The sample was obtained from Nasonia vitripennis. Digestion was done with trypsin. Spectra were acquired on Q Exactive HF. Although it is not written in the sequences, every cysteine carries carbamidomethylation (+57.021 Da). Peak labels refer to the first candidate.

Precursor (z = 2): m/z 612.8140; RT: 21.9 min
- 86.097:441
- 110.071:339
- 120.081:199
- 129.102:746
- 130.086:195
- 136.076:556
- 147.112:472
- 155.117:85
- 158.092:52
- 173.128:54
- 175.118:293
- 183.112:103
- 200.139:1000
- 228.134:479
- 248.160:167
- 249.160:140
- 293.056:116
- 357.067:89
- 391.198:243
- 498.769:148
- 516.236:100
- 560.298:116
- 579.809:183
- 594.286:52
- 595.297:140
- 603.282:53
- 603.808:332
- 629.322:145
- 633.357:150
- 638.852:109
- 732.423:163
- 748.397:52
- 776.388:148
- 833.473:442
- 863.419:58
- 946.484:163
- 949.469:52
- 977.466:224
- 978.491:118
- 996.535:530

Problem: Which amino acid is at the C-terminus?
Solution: It is lysine (K).

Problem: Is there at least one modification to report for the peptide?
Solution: No, none.

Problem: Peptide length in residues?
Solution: 10 amino acid residues.

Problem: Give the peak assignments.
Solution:
- y1 +K, 147.112
- y2 +T, 248.160
- b4, 516.236
- b5 +I, 629.322
- b6 +F, 776.388
- b7 +S, 863.419
- b8 +N, 977.466
- y1-H2O, 129.102
- y1-NH3, 130.086
- y8-H2O, 949.469
- a6, 748.397
- parent-H2O 2+, 603.808
- L/I immonium, 86.097
- F immonium, 120.081

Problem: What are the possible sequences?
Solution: RTEEIFSNTK
Conf.: firm, 99%
Close rivals: n/a

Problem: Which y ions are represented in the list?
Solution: y1 and y2.

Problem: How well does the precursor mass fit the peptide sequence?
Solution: Calculation gives m/z 612.8146, hence an error of -1.0 ppm.

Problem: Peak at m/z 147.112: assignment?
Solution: The peak at m/z 147.112 is assigned to y1, which represents the last residue (K), charge 1+.